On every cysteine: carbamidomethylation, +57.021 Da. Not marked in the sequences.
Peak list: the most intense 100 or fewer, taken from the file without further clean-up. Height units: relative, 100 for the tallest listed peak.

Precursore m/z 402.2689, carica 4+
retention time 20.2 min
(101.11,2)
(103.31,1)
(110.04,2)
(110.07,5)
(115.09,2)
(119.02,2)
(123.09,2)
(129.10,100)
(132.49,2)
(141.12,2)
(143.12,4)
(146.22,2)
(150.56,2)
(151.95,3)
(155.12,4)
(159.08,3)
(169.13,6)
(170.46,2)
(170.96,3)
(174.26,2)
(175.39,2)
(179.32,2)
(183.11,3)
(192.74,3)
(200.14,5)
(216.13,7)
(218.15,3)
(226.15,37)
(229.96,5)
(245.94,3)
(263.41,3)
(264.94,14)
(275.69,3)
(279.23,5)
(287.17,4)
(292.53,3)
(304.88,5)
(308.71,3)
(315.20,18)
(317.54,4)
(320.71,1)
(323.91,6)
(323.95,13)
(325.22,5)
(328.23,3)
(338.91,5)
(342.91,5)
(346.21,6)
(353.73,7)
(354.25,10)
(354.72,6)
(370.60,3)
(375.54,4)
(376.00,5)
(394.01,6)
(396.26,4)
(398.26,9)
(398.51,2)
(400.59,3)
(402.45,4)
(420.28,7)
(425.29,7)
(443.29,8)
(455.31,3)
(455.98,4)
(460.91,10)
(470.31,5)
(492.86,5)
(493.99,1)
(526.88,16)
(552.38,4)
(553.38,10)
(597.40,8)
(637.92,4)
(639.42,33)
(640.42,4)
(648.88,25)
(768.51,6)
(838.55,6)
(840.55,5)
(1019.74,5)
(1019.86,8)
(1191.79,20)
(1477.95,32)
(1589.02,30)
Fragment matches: 218.15 -> y2; 315.20 -> y3; 443.29 -> y4; 639.42 -> y6; 838.55 -> y8; 1191.79 -> y11; 1477.95 -> y14; 200.14 -> b2; 287.17 -> b3; 320.71 -> b6²⁺; 768.51 -> b7; 420.28 -> b8²⁺; 425.29 -> y4-H2O; 183.11 -> b2-NH3; 637.92 -> b12-NH3²⁺; 101.11 -> a1; 325.22 -> internal KPV; 328.23 -> internal KKA; 354.25 -> internal KPK; 396.26 -> internal AKPV; 553.38 -> internal PKKAK; 640.42 -> y6 iso1
Top hit: KASKPKKAKPVKPKA, very high
Modifications: none
Molecular formula: C74H136N22O17
Precursor mass error: +0.7 ppm
Bonds covered: 11 of 14
Residues whose order the peaks leave open: P5-K6, P10-V11, K14-A15

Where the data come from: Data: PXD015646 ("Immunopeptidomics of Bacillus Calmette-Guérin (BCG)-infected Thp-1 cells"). Recorded for this sample: organism: Homo sapiens infected with Mycobacterium bovis BCG; strain: THP-1; material: macrophage-like cells (PMA-differentiated); treatment: infection with BCG-GFP; extract: HLA class I-bound peptides (W6/32 immunoprecipitation); fraction: pooled even HPLC fractions. Digestion: none; peptides measured without protease treatment. Data acquired on Orbitrap Fusion Lumos.